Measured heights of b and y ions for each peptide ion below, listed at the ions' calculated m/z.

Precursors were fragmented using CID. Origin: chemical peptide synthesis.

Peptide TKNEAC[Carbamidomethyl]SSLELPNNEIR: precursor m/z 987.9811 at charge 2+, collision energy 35
288.203 2% "y2", 344.193 1% "b3", 417.246 1% "y3", 439.687 1% "b8²⁺", 473.235 1% "b4", 492.759 1% "y8²⁺", 496.229 1% "b9²⁺", 531.289 2% "y4", 544.273 2% "b5", 549.301 1% "y9²⁺"
617.293 1% "b11²⁺", 636.333 1% "y11²⁺", 645.331 3% "y5", 704.303 4% "b6", 716.348 1% "y12²⁺", 742.384 100% "y6", 751.867 1% "y13²⁺", 779.862 1% "b14²⁺", 791.335 4% "b7", 844.383 1% "b15²⁺"
855.468 47% "y7", 873.410 3% "y15²⁺", 878.367 4% "b8", 937.457 1% "y16²⁺", 991.451 2% "b9", 1097.595 13% "y9", 1120.494 18% "b10", 1184.627 13% "y10", 1233.578 50% "b11", 1271.659 16% "y11"
1330.631 1% "b12", 1431.690 12% "y12", 1502.727 8% "y13", 1558.717 1% "b14", 1631.769 6% "y14", 1687.759 4% "b15", 1745.812 6% "y15", 1800.843 2% "b16"

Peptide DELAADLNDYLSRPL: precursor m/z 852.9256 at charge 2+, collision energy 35
245.077 1% "b2", 358.161 6% "b3", 385.256 12% "y3", 429.198 6% "b4", 432.235 1% "y7²⁺", 472.288 30% "y4", 489.256 1% "y8²⁺", 500.235 6% "b5", 585.372 16% "y5", 603.312 1% "y10²⁺"
615.262 5% "b6", 638.830 1% "y11²⁺", 674.349 1% "y12²⁺", 728.346 11% "b7", 730.891 14% "y13²⁺", 738.852 38% "b13²⁺", 748.435 9% "y6", 787.378 6% "b14²⁺", 795.412 1% "y14²⁺", 842.389 1% "b8"
863.462 9% "y7", 957.416 6% "b9", 977.505 23% "y8", 1090.589 10% "y9", 1120.479 12% "b10", 1205.616 20% "y10", 1233.563 27% "b11", 1276.653 14% "y11", 1320.595 12% "b12", 1347.690 7% "y12"
1460.774 2% "y13", 1476.697 100% "b13", 1573.749 1% "b14"

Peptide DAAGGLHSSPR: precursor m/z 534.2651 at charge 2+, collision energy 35
175.119 6% "y1", 187.071 8% "b2", 258.108 7% "b3", 272.172 27% "y2", 292.151 10% "y5²⁺", 315.130 4% "b4", 348.693 3% "y6²⁺", 355.167 4% "b8²⁺", 359.204 35% "y3", 372.151 13% "b5"
377.204 11% "y7²⁺", 398.683 1% "b9²⁺", 405.714 60% "y8²⁺", 441.233 100% "y9²⁺", 446.236 70% "y4", 447.209 12% "b10²⁺", 476.752 87% "y10²⁺", 485.235 17% "b6", 583.295 87% "y5", 622.294 39% "b7"
696.379 15% "y6", 709.326 28% "b8", 753.400 18% "y7", 796.358 27% "b9", 810.422 38% "y8", 881.459 10% "y9", 893.411 2% "b10", 952.496 1% "y10"

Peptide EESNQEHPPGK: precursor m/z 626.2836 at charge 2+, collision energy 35
301.187 14% "y3", 396.704 13% "y7²⁺", 398.240 100% "y4", 427.667 9% "b7²⁺", 453.725 48% "y8²⁺", 460.167 33% "b4", 497.241 44% "y9²⁺", 524.720 10% "b9²⁺", 535.299 9% "y5", 553.231 24% "b10²⁺"
561.762 20% "y10²⁺", 717.269 7% "b6", 792.400 17% "y7", 854.328 60% "b7", 906.443 5% "y8", 951.380 9% "b8", 1105.454 13% "b10", 1122.517 17% "y10"

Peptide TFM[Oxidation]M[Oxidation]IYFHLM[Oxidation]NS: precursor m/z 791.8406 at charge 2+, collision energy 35
249.123 3% "b2", 367.128 13% "y3", 396.159 7% "b3", 464.205 2% "y7²⁺", 480.212 10% "y4", 543.194 13% "b4", 552.238 3% "b8²⁺", 594.265 4% "y9²⁺", 617.271 32% "y5", 656.278 39% "b5"
667.783 63% "y10²⁺", 682.298 61% "b10²⁺", 739.319 100% "b11²⁺", 741.317 9% "y11²⁺", 764.340 62% "y6", 819.342 11% "b6", 927.403 69% "y7", 966.410 19% "b7", 1040.487 18% "y8", 1103.469 21% "b8"
1187.522 24% "y9", 1216.553 28% "b9", 1334.558 6% "y10", 1363.588 33% "b10", 1481.626 1% "y11"

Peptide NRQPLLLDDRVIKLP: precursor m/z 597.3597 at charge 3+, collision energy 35
179.128 1% "y3²⁺", 200.109 1% "b3²⁺", 229.155 6% "y2", 271.151 1% "b2", 285.205 1% "y5²⁺", 305.177 1% "b5²⁺", 357.250 1% "y3", 361.719 2% "b6²⁺", 363.255 4% "y6²⁺", 399.210 1% "b3"
418.261 3% "b7²⁺", 420.769 12% "y7²⁺", 470.334 1% "y4", 475.775 2% "b8²⁺", 478.282 1% "y8²⁺", 496.263 2% "b4", 533.288 1% "b9²⁺", 569.402 12% "y5", 591.366 4% "y10²⁺", 609.347 3% "b5"
611.339 2% "b10²⁺", 647.908 1% "y11²⁺", 660.873 4% "b11²⁺", 696.435 1% "y12²⁺", 717.415 23% "b12²⁺", 722.431 3% "b6", 725.503 8% "y6", 760.464 1% "y13²⁺", 781.462 84% "b13²⁺", 835.515 1% "b7"
838.004 100% "b14²⁺", 838.515 100% "y14²⁺", 840.530 3% "y7", 950.542 11% "b8", 955.557 1% "y8", 1065.569 2% "b9", 1068.641 1% "y9", 1181.725 1% "y10", 1221.670 1% "b10"

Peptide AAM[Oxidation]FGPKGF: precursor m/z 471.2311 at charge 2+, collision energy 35
143.081 2% "b2", 166.086 7% "y1", 223.108 13% "y2", 253.142 1% "y5²⁺", 290.117 21% "b3", 326.676 1% "y6²⁺", 351.203 2% "y3", 360.181 1% "b7²⁺", 388.692 7% "b8²⁺", 400.194 100% "y7²⁺"
435.713 15% "y8²⁺", 437.185 13% "b4", 448.255 51% "y4", 494.207 16% "b5", 505.277 53% "y5", 591.260 1% "b6", 652.345 71% "y6", 719.354 15% "b7", 776.376 14% "b8", 799.381 16% "y7"
870.418 1% "y8"

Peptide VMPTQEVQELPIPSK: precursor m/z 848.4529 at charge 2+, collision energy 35
328.169 1% "b3", 331.198 17% "y3", 392.234 1% "y7²⁺", 429.217 1% "b4", 444.282 1% "y4", 456.263 1% "y8²⁺", 541.334 16% "y5", 557.275 1% "b5", 570.319 1% "y10²⁺", 634.348 1% "y11²⁺"
654.419 4% "y6", 686.318 2% "b6", 733.398 100% "y13²⁺", 783.461 4% "y7", 785.386 3% "b7", 798.919 3% "y14²⁺", 911.520 4% "y8", 913.445 2% "b8", 1010.588 5% "y9", 1042.487 4% "b9"
1139.631 4% "y10", 1155.571 15% "b10", 1252.624 1% "b11", 1267.689 1% "y11", 1365.708 22% "b12", 1368.737 1% "y12", 1462.761 1% "b13", 1465.790 6% "y13", 1549.793 1% "b14", 1596.830 1% "y14"

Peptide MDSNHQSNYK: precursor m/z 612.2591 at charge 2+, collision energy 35
310.176 13% "y2", 334.107 4% "b3", 357.137 17% "b6²⁺", 388.688 14% "y6²⁺", 424.219 8% "y3", 445.709 5% "y7²⁺", 448.150 9% "b4", 489.225 100% "y8²⁺", 511.251 16% "y4", 585.209 24% "b5"
639.310 26% "y5", 713.267 13% "b6", 776.369 32% "y6", 890.411 7% "y7", 914.342 18% "b8", 977.444 7% "y8", 1077.405 12% "b9", 1092.470 10% "y9"

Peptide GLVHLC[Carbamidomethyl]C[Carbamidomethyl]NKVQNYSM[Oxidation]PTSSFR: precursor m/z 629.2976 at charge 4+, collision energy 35
205.113 1% "y3²⁺", 260.666 1% "b5²⁺", 270.181 1% "b3", 299.153 1% "y5²⁺", 322.187 1% "y2", 347.680 38% "y6²⁺", 394.535 1% "b10³⁺", 407.240 4% "b4", 409.219 4% "y3", 421.197 11% "y7²⁺"
437.222 2% "b11³⁺", 464.713 7% "y8²⁺", 475.236 3% "b12³⁺", 496.251 16% "y4", 520.324 14% "b5", 520.921 13% "y13³⁺", 529.590 19% "b13³⁺", 541.765 3% "b9²⁺", 558.601 25% "b14³⁺", 558.935 25% "y14³⁺"
591.300 8% "b10²⁺", 597.299 10% "y5", 612.279 18% "y15³⁺", 639.964 2% "b16³⁺", 655.329 12% "b11²⁺", 665.622 3% "y16³⁺", 673.646 15% "b17³⁺", 680.355 4% "b6", 694.352 100% "y6", 703.317 4% "y17³⁺"
712.350 27% "b12²⁺", 716.830 2% "y12²⁺", 731.668 1% "b19³⁺", 780.690 2% "b20³⁺", 780.877 2% "y13²⁺", 793.882 44% "b13²⁺", 819.721 2% "y20³⁺", 837.398 23% "b14²⁺", 837.899 23% "y14²⁺", 840.385 1% "b7"
841.387 7% "y7", 910.916 29% "b15²⁺", 928.419 4% "y8", 954.428 1% "b8", 959.442 1% "b16²⁺", 1053.482 1% "b18²⁺", 1054.472 1% "y17²⁺", 1082.523 2% "b9", 1170.532 1% "b20²⁺", 1181.592 1% "b10"
1309.650 1% "b11", 1423.693 1% "b12"

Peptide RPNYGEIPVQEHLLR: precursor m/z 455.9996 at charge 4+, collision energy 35
175.119 1% "y1", 180.120 1% "y4³⁺", 184.606 1% "b3²⁺", 201.147 1% "y3²⁺", 223.134 1% "y5³⁺", 254.161 7% "b2", 266.137 1% "b4²⁺", 269.677 1% "y4²⁺", 288.203 1% "y2", 294.648 6% "b5²⁺"
331.194 27% "y8³⁺", 334.198 1% "y5²⁺", 368.204 2% "b3", 368.889 8% "y9³⁺", 398.227 1% "y6²⁺", 401.287 1% "y3", 430.910 3% "y11³⁺", 447.761 4% "y7²⁺", 464.238 1% "b8²⁺", 474.237 1% "b12³⁺"
485.265 2% "y12³⁺", 496.288 100% "y8²⁺", 523.279 18% "y13³⁺", 531.267 3% "b4", 538.346 1% "y4", 552.830 9% "y9²⁺", 555.630 1% "y14³⁺", 577.801 1% "b10²⁺", 588.289 1% "b5", 617.351 12% "y10²⁺"
642.323 1% "b11²⁺", 645.862 8% "y11²⁺", 667.389 1% "y5", 717.331 23% "b6", 727.394 1% "y12²⁺", 767.394 1% "b13²⁺", 784.415 1% "y13²⁺", 795.447 1% "y6", 823.936 1% "b14²⁺", 830.416 4% "b7"
991.568 1% "y8"

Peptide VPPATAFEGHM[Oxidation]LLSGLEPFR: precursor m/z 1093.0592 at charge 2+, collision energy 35
322.187 2% "y2", 365.218 3% "b4", 419.240 77% "y3", 466.266 3% "b5", 504.251 1% "b10²⁺", 537.303 19% "b6", 548.283 27% "y4", 577.769 1% "b11²⁺", 658.345 1% "y11²⁺", 661.367 11% "y5"
684.372 28% "b7", 718.388 60% "y6", 751.377 2% "y13²⁺", 762.879 2% "b15²⁺", 805.420 85% "y7", 813.414 50% "b8", 819.421 2% "b16²⁺", 870.436 26% "b9", 918.504 47% "y8", 932.469 1% "b18²⁺"
946.472 8% "y17²⁺", 1006.003 2% "b19²⁺", 1007.495 46% "b10", 1031.588 57% "y9", 1154.530 22% "b11", 1178.624 37% "y10", 1267.614 21% "b12", 1315.683 38% "y11", 1372.704 100% "y12", 1380.698 51% "b13"
1467.730 26% "b14", 1501.747 64% "y13", 1637.836 32% "b16", 1648.815 47% "y14", 1766.878 69% "b17", 1863.931 1% "b18", 1891.937 13% "y17", 1988.990 60% "y18"

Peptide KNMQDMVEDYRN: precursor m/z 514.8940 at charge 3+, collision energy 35
145.085 1% "y2²⁺", 243.145 2% "b2", 284.130 3% "y4²⁺", 289.162 8% "y2", 309.139 1% "b5²⁺", 348.651 25% "y5²⁺", 374.659 12% "b6²⁺", 398.185 17% "y6²⁺", 424.194 68% "b7²⁺", 452.225 19% "y3"
463.705 2% "y7²⁺", 488.715 42% "b8²⁺", 502.244 10% "b4", 521.219 2% "y8²⁺", 546.228 26% "b9²⁺", 567.252 50% "y4", 585.248 4% "y9²⁺", 617.271 13% "b5", 627.760 8% "b10²⁺", 650.768 4% "y10²⁺"
696.295 100% "y5", 705.811 65% "b11²⁺", 707.790 15% "y11²⁺", 748.312 46% "b6", 795.363 13% "y6", 847.380 30% "b7", 926.404 1% "y7", 976.423 1% "b8", 1041.431 1% "y8", 1091.450 1% "b9"